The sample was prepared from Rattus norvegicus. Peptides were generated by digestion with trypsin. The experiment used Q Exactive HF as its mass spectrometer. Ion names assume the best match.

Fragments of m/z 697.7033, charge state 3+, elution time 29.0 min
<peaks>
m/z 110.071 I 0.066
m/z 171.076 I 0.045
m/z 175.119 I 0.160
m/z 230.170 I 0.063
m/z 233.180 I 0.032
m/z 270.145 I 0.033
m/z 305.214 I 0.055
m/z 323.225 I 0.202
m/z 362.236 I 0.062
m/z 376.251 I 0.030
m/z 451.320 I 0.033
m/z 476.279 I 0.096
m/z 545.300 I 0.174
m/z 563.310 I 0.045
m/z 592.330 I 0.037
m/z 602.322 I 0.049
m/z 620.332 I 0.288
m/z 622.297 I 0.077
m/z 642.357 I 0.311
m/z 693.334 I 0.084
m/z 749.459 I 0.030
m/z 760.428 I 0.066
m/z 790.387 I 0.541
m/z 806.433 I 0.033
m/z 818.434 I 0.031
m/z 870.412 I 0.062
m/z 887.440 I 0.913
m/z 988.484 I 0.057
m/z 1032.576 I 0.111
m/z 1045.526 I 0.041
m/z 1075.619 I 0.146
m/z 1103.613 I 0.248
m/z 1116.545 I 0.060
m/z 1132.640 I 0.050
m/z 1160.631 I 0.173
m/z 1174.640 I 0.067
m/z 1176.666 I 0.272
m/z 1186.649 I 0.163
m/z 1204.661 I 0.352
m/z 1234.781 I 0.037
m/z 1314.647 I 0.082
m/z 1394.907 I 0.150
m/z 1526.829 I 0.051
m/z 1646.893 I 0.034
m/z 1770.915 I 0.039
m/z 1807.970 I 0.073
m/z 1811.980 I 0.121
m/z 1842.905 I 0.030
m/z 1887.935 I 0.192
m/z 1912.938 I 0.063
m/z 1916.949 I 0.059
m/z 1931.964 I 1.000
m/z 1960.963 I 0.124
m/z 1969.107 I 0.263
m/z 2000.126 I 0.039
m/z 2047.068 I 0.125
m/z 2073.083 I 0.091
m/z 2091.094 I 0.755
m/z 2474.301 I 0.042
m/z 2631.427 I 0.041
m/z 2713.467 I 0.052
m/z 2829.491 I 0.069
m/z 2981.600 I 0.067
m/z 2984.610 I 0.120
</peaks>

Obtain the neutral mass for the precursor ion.
2090.088 Da, where the mass equals 3 times (m/z − 1.00728).

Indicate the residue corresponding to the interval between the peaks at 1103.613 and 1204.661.
The peaks are 101.048 apart, matching threonine (T) with residue mass 101.048.

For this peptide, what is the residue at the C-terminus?
R, that is, arginine.

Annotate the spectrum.
175.119 (y1 +R) | 622.297 (y6) | 693.334 (y7 +A) | 790.387 (y8 +P) | 887.440 (y9 +P) | 988.484 (y10 +T) | 1116.545 (y12 +GA) | 1314.647 (y14 +PT) | 1032.576 (b7) | 1103.613 (b8 +A) | 1204.661 (b9 +T) | 1526.829 (b13) | 870.412 (y9-NH3) | 760.428 (b4-NH3) | 1186.649 (b9-H2O) | 642.357 (b10-H2O^2) | 1075.619 (a8) | 1176.666 (a9) | 2091.094 (prec) | 270.145 (internal ATP) | 305.214 (tag ion)

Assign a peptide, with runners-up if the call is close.
[+304.2071]-RNTTPTGATPPAGMASTR
Est. probability: 0.99